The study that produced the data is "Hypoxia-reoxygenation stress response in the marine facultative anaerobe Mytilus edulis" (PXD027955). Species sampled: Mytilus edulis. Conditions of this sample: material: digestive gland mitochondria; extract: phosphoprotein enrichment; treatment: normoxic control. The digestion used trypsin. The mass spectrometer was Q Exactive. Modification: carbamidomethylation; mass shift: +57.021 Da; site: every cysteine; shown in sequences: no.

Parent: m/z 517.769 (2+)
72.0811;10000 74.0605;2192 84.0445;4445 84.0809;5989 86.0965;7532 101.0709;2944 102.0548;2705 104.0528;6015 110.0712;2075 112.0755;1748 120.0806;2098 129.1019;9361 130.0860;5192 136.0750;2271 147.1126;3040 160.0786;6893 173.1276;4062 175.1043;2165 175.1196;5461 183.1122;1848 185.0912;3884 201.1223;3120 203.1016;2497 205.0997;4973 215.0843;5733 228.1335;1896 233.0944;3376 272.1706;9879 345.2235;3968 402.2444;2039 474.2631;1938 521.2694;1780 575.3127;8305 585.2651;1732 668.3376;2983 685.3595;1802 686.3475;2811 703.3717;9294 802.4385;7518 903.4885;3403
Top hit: MTVQTEGIR, probability 99%
Intensity explained: 62% | Backbone bonds with an ion: 7 of 8 | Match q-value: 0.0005 | Neutral mass: 1033.523 Da | Residues whose order the peaks leave open: G7-I8
Fragment ions:
175.1196: y1
345.2235: y3
474.2631: y4
575.3127: y5
703.3717: y6
802.4385: y7
903.4885: y8
233.0944: b2
685.3595: y6-H2O
686.3475: y6-NH3
215.0843: b2-H2O
205.0997: a2
173.1276: int TV-CO
183.1122: int TV-H2O
201.1223: int TV
228.1335: int VQ
72.0811: imm(V)
74.0605: imm(T)
84.0445: imm(E-H2O)
86.0965: imm(L/I)
101.0709: imm(Q)
102.0548: imm(E)
104.0528: imm(M)